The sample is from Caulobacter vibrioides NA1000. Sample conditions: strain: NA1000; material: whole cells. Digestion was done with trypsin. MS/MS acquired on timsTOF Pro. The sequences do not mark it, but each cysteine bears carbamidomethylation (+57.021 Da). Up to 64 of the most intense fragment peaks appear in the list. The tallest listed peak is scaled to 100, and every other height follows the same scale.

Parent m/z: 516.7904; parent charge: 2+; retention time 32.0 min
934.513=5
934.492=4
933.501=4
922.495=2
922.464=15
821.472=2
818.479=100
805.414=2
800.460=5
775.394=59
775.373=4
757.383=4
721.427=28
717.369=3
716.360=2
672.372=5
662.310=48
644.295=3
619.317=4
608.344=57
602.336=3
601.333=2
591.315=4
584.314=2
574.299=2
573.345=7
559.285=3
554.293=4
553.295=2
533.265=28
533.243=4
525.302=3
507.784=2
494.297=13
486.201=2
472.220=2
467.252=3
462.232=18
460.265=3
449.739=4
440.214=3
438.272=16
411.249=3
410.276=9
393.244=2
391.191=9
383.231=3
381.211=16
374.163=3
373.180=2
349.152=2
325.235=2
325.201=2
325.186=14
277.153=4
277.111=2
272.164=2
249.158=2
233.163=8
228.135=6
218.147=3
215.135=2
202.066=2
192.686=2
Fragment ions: 218.15 y2 +AK, 381.21 y3 +Y, 494.30 y4 +I, 608.34 y5 +N, 721.43 y6 +I, 818.48 y7 +P, 933.50 y8 +D, 467.25 y8 2+, 591.32 y5-NH3, 507.78 p-H2O 2+, 325.19 internal PIN, 438.27 internal PINI, 440.21 internal DPIN, 462.23 internal NIYA, 601.33 internal PINIY, 672.37 internal PINIYA
Putative IDs:
- VDPINIYAK 99%
Modified residues: none
Formula: C48H77N11O14
Mass error: +1.1 ppm
Intensity explained: 49%
Cleavages seen: 7 of 8
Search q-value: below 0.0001
Protein match: YnbE-like lipoprotein (CCNA_03666, A0A0H3CDP7)
Location: 29-37
Species: Caulobacter vibrioides